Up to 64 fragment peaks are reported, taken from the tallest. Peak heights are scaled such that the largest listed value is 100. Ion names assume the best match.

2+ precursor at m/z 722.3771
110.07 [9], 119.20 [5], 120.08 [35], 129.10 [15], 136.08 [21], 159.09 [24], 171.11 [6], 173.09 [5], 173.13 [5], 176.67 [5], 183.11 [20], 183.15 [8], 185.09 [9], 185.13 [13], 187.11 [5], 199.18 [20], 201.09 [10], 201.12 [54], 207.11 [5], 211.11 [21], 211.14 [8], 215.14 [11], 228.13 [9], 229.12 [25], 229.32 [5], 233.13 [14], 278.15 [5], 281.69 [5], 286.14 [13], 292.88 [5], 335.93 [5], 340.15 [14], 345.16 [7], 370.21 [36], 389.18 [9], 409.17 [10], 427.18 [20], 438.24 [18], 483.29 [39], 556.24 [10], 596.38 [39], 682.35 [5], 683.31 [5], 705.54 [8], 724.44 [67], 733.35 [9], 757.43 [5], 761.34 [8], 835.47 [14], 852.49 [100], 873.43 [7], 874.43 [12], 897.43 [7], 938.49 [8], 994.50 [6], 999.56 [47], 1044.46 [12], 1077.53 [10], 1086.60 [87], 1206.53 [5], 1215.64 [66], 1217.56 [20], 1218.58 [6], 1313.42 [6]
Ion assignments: 120.08: imm. F; 185.13: y1+; 201.12: a2+; 211.11: b2-H2O+; 228.13: int. LN; 229.12: b2+; 340.15: b3-H2O+; 370.21: y3+; 427.18: b4-H2O+; 483.29: y4+; 596.38: y5+; 724.44: y6+; 835.47: y7-NH3+; 852.49: y7+; 999.56: y8+; 1086.60: y9+; 1215.64: y10+
Best match: EVESFQQLLNAR[Label:13C(6)15N(4)] (prob. 0.99)
Elemental formula: C56[13C]6H100N14[15N]4O21
Calculated mass: 1442.7393 Da
Intensity explained: 61%
From protein: Vacuolar protein sorting-associated protein 52 homolog (VPS52, Q8N1B4)
Protein's organism: Homo sapiens
Neutral mass: 1442.740 Da
Order taken from the database: E1-V2, N10-A11

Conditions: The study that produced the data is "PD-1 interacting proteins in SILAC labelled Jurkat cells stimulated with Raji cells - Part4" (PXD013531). organism=Homo sapiens. Recorded for this sample: strain: Jurkat T cells with heavy-labelled Raji B cells; material: PD-1-OST affinity-purified complexes from cell lysate; extract: Strep-Tactin affinity purification. The digesting enzyme was trypsin. The measurements were made on Orbitrap Fusion Lumos. Multiply charged fragments may be listed at their singly charged m/z, since the data were charge-deconvoluted.